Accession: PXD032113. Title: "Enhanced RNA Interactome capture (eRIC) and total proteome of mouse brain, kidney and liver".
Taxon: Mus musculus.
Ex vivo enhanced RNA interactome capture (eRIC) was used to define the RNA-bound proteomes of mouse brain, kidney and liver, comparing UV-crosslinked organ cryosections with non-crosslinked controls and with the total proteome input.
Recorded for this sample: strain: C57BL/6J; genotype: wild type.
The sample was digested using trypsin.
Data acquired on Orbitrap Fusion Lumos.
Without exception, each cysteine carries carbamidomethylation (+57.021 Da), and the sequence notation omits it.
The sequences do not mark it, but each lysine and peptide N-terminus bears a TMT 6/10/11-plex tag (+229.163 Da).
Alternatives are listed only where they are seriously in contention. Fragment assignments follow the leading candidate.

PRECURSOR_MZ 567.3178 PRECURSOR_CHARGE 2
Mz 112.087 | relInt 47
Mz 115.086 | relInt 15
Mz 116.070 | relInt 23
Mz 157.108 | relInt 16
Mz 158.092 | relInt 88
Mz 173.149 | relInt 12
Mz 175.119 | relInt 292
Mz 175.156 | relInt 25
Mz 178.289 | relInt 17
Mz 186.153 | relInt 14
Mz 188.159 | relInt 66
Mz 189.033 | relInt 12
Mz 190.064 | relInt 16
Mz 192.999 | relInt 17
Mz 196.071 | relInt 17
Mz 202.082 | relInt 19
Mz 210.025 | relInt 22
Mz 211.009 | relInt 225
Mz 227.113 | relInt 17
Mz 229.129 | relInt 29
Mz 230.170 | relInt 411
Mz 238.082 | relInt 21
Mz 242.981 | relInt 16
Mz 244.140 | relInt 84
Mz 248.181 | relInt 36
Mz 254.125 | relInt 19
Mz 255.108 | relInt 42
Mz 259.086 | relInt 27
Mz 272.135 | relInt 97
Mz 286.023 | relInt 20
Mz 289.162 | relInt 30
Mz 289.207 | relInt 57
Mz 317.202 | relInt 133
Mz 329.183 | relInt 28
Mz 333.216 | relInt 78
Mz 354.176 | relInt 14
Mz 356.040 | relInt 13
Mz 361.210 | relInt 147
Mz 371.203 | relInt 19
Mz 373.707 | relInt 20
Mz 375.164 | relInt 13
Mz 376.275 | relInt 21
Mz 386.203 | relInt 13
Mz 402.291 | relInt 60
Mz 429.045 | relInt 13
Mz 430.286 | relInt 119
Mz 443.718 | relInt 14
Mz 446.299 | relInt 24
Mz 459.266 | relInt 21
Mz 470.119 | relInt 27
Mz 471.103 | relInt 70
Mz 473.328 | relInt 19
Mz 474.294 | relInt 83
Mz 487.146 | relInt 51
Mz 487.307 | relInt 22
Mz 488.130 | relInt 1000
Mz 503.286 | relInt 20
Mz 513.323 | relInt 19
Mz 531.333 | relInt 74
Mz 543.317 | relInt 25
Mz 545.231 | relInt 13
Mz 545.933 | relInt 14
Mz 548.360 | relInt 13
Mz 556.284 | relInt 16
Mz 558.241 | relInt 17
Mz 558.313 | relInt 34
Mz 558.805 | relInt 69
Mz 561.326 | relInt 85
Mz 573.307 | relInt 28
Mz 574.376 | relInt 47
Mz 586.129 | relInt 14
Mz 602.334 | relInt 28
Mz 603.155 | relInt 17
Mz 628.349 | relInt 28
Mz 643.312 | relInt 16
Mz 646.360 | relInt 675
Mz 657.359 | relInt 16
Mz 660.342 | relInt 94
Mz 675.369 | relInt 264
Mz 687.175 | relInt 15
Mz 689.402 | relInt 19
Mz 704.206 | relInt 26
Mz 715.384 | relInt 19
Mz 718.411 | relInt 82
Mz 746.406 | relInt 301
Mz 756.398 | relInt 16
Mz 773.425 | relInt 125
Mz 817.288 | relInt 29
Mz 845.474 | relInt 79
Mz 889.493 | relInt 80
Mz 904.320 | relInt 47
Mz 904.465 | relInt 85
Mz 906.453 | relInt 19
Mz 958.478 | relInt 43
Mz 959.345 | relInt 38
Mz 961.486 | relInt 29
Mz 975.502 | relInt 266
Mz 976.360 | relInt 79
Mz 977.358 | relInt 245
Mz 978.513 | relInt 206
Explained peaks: [(175.119, "y1"), (289.162, "y3"), (459.266, "y5"), (573.307, "y6"), (317.202, "b1"), (430.286, "b2"), (561.326, "b3"), (675.369, "b4"), (845.474, "b6"), (157.108, "y1-H2O"), (158.092, "y1-NH3"), (272.135, "y3-NH3"), (556.284, "y6-NH3"), (543.317, "b3-H2O"), (657.359, "b4-H2O"), (289.207, "a1"), (402.291, "a2"), (558.313, "prec-H2O^2"), (558.805, "prec-NH3^2"), (112.087, "immonium R-NH3"), (230.170, "cleaved tag")]
First choice: SLMNLGGGR, probable, 95%
Modifications: only the fixed ones | Share of listed intensity explained: 27% | Bonds covered: 6 of 8 | Protein match: Keratin, type II cytoskeletal 1 (Krt1, P04104) | Neutral mass: 1132.621 Da | Order taken from the database: L5-G6